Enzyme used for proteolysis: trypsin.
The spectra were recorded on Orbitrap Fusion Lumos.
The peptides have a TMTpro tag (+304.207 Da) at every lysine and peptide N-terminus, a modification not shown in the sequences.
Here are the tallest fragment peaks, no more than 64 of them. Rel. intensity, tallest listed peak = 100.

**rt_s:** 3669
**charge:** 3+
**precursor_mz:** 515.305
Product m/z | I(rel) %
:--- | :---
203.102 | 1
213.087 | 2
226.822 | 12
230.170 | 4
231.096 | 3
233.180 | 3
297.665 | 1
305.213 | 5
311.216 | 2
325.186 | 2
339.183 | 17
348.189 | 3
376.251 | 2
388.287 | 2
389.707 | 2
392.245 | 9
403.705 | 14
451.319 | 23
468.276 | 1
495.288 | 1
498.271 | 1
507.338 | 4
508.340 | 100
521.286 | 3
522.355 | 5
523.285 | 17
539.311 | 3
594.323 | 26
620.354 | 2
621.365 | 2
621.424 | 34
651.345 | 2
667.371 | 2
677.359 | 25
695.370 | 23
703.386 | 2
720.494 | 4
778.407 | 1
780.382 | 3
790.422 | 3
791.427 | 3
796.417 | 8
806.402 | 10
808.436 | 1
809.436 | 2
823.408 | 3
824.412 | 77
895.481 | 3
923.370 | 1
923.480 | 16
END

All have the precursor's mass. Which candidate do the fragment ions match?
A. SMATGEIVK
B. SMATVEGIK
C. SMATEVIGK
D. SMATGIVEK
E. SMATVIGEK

Answer: C, SMATEVIGK. Looking at matched b and y ions, we get 5 for A, 8 for B, 11 for C, 5 for D and 5 for E.

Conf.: firm, 99%
Peaks accounted for:
508.340: y2
824.412: b5
621.424: y3
594.323: b3
677.359: b4-H2O
451.319: y1
695.370: b4
523.285: b2
923.480: b6
806.402: b5-H2O
392.245: b1
796.417: a5
305.213: cleaved tag
720.494: y4
895.481: a6
231.096: int(TE)
213.087: int(TE-H2O)
667.371: a4
311.216: y3++
495.288: a2
203.102: int(TE-CO)